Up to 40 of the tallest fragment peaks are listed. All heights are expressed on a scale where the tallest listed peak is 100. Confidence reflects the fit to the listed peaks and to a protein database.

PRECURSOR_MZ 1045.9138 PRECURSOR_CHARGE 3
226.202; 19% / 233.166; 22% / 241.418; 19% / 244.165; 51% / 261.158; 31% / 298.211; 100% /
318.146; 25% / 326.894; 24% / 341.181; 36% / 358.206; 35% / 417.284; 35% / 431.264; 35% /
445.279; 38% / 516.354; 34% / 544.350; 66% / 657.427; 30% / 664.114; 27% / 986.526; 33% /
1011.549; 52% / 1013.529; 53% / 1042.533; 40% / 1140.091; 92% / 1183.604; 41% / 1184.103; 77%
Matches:
  ALLFVILSPVGPYFSSGTFKPVSLWANPK	90%
Calculated mass: 3134.7209 Da
Mass error: -0.4 ppm
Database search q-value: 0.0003
Source protein: Branched-chain-amino-acid aminotransferase (BCAT1, A0A8C0RPA1)
Residues: 252-280
Protein's organism: Canis lupus
Precursor neutral mass: 3134.720 Da
Fragment matches: 244.165 y2; 261.158 int(LF); 298.211 b3; 318.146 int(GPY); 341.181 y3-17; 358.206 y3; 417.284 a4; 445.279 b4; 516.354 a5; 544.350 b5; 657.427 b6; 1011.549 y9; 1013.529 y18^2; 1140.091 y21^2; 1183.604 y22^2; 1184.103 y22^2 iso1

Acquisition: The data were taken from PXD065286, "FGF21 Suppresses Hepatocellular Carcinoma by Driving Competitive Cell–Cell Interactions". In terms of species, the sample is from Canis lupus familiaris. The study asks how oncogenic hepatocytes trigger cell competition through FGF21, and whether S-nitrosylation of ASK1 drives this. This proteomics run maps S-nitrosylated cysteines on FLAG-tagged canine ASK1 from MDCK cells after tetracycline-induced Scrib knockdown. MDCK cells with Tet-induced Scrib shRNA, biotin-switch assay, S-nitrosylated cysteines labelled with iodoTMT, anti-FLAG immunoprecipitation of ASK1, tryptic digestion, LC-MS/MS on Q Exactive. Experimental condition: strain: MDCK; material: cells; genotype: FLAG-tagged ASK1 stable expression with tetracycline-inducible Scrib shRNA; extract: biotin switch, anti-FLAG immunoprecipitation of ASK1, trypsin digest. Peptides were produced with trypsin as the protease. MS used: Q Exactive.